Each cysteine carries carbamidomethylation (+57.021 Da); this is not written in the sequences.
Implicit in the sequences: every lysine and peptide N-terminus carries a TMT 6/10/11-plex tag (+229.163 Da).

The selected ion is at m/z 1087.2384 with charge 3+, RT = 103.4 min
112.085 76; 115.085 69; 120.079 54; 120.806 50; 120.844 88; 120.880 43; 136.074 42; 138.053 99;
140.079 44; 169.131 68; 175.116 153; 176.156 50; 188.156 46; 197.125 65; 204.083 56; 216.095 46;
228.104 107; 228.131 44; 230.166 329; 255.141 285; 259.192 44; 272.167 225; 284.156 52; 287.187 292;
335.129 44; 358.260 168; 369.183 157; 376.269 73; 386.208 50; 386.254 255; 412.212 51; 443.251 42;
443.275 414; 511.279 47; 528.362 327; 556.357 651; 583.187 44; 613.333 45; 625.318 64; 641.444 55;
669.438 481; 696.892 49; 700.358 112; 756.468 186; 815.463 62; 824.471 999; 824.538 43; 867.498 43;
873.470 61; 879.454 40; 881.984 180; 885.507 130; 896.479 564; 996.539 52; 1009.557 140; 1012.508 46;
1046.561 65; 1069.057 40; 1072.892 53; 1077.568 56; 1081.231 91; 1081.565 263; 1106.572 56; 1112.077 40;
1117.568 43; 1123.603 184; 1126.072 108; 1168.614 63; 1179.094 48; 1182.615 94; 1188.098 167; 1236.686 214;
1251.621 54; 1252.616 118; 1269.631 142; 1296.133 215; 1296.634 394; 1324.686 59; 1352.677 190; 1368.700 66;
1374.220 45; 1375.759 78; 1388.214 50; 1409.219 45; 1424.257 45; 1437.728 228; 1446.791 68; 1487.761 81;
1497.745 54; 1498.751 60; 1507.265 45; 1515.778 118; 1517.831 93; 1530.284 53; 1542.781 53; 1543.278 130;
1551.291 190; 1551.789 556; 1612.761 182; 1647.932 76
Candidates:
1. GVGIISEGN[-17.0265]ETVEDIAARLNIPVSQVNPR | 70%
Labelled peaks: [(175.12, "y1"), (272.17, "y2"), (386.21, "y3"), (613.33, "y5"), (700.36, "y6"), (896.48, "y8"), (1009.56, "y9"), (1123.60, "y10"), (1236.69, "y11"), (696.89, "y12^2+"), (1647.93, "y15"), (824.47, "y15^2+"), (881.98, "y16^2+"), (1046.56, "y19^2+"), (1188.10, "y22^2+"), (1252.62, "y23^2+"), (1296.13, "y24^2+"), (1352.68, "y25^2+"), (1409.22, "y26^2+"), (1437.73, "y27^2+"), (287.19, "b1"), (386.25, "b2"), (443.28, "b3"), (556.36, "b4"), (669.44, "b5"), (756.47, "b6"), (885.51, "b7"), (1269.63, "b11"), (1368.70, "b12"), (1497.75, "b13"), (1612.76, "b14"), (1012.51, "b18^2+"), (1069.06, "b19^2+"), (1126.07, "b20^2+"), (1182.62, "b21^2+"), (1388.21, "b25^2+"), (255.14, "y2-17"), (369.18, "y3-17"), (879.45, "y8-17"), (1106.57, "y10-17"), (1375.76, "y12-17"), (1446.79, "y13-17"), (1517.83, "y14-17"), (815.46, "y15-18^2+"), (873.47, "y16-17^2+"), (1179.09, "y22-18^2+"), (867.50, "b7-18"), (1251.62, "b11-18"), (1117.57, "b20-17^2+"), (259.19, "a1"), (358.26, "a2"), (528.36, "a4"), (641.44, "a5"), (1081.23, "parent-18^3+"), (1081.57, "parent-17^3+"), (169.13, "internal-PV-28"), (197.13, "internal-PV"), (216.10, "internal-SQ"), (228.13, "internal-LN"), (284.16, "internal-PVS"), (412.21, "internal-PVSQ"), (511.28, "internal-PVSQV"), (625.32, "internal-PVSQVN"), (112.09, "immonium R-17"), (230.17, "cleaved tag"), (1296.63, "y24^2+ M+1"), (1498.75, "b13 M+1")]

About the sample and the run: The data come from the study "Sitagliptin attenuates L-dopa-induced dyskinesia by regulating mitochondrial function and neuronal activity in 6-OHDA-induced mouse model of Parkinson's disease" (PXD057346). Species: Mus musculus. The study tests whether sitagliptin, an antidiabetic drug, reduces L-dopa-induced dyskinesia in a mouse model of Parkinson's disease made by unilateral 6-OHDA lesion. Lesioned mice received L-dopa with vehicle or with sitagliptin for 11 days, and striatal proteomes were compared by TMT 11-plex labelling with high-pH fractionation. The sample: run type: fraction series; material: striatum; mixed conditions: vehicle + L-dopa and sitagliptin + L-dopa; fraction: fraction 07. The digest was prepared with trypsin. Fragment spectra were generated by HCD and measured on Orbitrap Exploris 240.